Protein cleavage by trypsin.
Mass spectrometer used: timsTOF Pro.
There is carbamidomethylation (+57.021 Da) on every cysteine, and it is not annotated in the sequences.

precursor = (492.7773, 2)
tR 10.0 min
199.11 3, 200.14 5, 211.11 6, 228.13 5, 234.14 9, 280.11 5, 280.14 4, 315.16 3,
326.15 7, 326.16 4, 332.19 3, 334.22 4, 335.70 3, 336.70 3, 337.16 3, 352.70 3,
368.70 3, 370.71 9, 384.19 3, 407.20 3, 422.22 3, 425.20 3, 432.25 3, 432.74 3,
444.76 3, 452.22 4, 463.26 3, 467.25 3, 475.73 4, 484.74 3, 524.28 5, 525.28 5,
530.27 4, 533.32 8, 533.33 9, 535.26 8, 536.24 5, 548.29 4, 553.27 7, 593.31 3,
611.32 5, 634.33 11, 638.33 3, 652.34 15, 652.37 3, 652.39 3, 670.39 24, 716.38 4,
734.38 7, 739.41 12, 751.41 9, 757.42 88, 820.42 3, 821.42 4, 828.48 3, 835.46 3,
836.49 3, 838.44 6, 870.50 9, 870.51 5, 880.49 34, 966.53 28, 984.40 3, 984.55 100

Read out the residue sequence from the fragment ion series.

Precursor m/z 492.7773, charge 2+, neutral mass 983.540 Da.

In the y series, reading runs from the C-terminus and begins at water plus a proton (19.018):
y2 234.14: +215.12 = possibly K + S (order not shown)
y? 533.33: +299.19 = an unassigned stretch
y? 670.39: +137.06 = H
y? 757.42: +87.03 = S
y? 870.51: +113.09 = L/I
Delta (MH+ - last y): 114.04 = N

b series (read from the N-terminus; start 1.007, a proton):
b2 228.13: +227.12 = possibly A + R, or L/I + N, or Q + V (order not shown)
b3 315.16: +87.03 = S
b4 452.22: +137.06 = H
b5 553.27: +101.05 = T
b6 652.34: +99.07 = V
b7 751.41: +99.07 = V
b8 838.44: +87.03 = S
Spacing between the final b ion and MH+ minus water: 128.10 = K

Match: NLSHTVVSK, calculated mass 983.540 Da. The steps do not tell L from I, so the letters chosen there are not shown by the ladders.

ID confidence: almost certain, 99%
Peak assignments: 200.14 a2, 211.11 b2-NH3, 228.13 b2, 234.14 y2, 315.16 b3, 326.15 SHT internal, 335.70 y6²⁺, 452.22 b4, 525.28 a5, 533.33 y5, 535.26 b5-H2O, 536.24 b5-NH3, 553.27 b5, 634.33 b6-H2O, 652.34 b6, 652.37 y6-H2O, 670.39 y6, 734.38 b7-NH3, 739.41 y7-H2O, 751.41 b7, 757.42 y7, 820.42 b8-H2O, 821.42 b8-NH3, 838.44 b8, 870.51 y8, 984.55 precursor